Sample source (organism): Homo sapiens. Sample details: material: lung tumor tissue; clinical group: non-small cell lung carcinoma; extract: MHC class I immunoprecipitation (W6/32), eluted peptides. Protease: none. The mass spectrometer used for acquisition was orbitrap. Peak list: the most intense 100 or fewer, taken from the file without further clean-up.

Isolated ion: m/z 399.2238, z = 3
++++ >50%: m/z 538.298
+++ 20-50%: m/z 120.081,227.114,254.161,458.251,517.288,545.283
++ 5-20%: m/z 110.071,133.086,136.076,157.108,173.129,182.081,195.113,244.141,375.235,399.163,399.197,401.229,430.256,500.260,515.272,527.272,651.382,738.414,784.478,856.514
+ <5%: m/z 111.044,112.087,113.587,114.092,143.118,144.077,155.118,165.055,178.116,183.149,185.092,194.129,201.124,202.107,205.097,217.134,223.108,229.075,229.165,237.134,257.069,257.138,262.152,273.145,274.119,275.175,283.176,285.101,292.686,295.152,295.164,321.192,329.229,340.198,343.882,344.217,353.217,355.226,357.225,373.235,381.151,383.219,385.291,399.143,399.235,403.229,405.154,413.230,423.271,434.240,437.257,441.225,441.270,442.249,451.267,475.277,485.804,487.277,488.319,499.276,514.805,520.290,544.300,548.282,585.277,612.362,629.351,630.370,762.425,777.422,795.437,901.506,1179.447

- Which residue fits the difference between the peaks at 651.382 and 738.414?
  Gap: 87.032 | Match: serine (S) | Residue mass: 87.032

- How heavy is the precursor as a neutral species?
  Computed: 1194.650 Da. Method: (m/z − 1.00728) × 3.

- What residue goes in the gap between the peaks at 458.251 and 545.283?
  The residue matching the gap of 87.032 is serine (S), residue mass 87.032.

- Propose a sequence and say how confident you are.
    RPFGSISRIY (high, 99%)

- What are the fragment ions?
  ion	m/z
y4	538.298
b5	545.283
immonium F	120.081
a5	517.288
b2	254.161
b4	458.251
b5-H2O	527.272
y5	651.382
immonium Y	136.076
a4	430.256
internal SR	244.141
b3	401.229
internal SI-CO	173.129
y1	182.081
y6	738.414
y7	795.437
immonium R-NH3	112.087
internal ISR	357.225
y2	295.164
b2-NH3	237.134
b8	901.506
y3	451.267
b3-H2O	383.219
a3	373.235
y3-NH3	434.240
b8-H2O^2+	442.249
internal SI	201.124
internal FG	205.097
y4-H2O	520.290
b4-NH3	441.225
y7-H2O	777.422
b5^2+	273.145